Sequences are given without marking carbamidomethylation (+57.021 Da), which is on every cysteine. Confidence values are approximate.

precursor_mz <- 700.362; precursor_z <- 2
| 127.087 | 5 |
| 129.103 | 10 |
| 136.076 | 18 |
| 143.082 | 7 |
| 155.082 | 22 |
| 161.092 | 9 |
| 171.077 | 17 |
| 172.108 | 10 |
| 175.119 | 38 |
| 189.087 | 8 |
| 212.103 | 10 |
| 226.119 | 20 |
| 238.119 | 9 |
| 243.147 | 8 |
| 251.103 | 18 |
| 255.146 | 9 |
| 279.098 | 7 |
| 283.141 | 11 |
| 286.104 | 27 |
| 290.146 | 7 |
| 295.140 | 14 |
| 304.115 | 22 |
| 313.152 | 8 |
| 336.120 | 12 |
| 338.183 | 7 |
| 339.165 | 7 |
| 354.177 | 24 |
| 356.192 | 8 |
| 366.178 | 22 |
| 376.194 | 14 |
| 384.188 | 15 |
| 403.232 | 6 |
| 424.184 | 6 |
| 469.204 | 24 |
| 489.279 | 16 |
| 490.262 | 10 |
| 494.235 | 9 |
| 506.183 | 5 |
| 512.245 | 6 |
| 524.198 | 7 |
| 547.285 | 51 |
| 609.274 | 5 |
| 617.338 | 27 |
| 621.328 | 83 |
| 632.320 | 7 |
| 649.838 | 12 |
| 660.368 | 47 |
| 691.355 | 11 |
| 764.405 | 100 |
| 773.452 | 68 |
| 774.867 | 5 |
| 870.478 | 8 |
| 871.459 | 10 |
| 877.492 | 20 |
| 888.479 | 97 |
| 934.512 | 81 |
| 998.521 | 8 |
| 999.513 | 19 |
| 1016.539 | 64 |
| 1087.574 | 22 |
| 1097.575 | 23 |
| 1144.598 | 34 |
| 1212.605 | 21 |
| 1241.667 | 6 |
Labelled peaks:
  127.087 internal-GP-CO
  155.082 internal-GP
  175.119 y1
  212.103 internal-GPG
  226.119 internal-PGA
  238.119 b3-H2O
  283.141 internal-GPGA
  290.146 y2
  295.140 b4-H2O
  313.152 b4
  354.177 internal-PGAQ
  356.192 a5
  366.178 b5-H2O
  384.188 b5
  403.232 y3
  469.204 internal-PGAQD
  490.262 y4
  494.235 b6-H2O
  512.245 b6
  547.285 y5
  621.328 y12++
  649.838 y13++
  660.368 y6
  691.355 precursor-H2O++
  773.452 y7
  871.459 y8-NH3
  888.479 y8
  998.521 y9-H2O
  999.513 y9-NH3
  1016.539 y9
  1087.574 y10
  1144.598 y11
Sequences that fit:
1) TGPGAQDLLGSIN(deam)R, probability 99%
Modifications: deamidation on N13
Theoretical neutral mass: 1398.7103 Da
Intensity explained: 59%
Bond coverage: 13 of 13
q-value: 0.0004
Protein: Transmembrane protein 114 (TMEM114, B3SHH9)
Location: 43-56
Taxon: Homo sapiens
Order not fixed by the main ion series: none

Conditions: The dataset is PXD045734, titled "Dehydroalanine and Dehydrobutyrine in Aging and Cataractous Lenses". The specimen is from Homo sapiens. Sample conditions: material: lens fiber cells; extract: urea-insoluble fraction. Digested with trypsin. These are HCD spectra acquired on Q Exactive.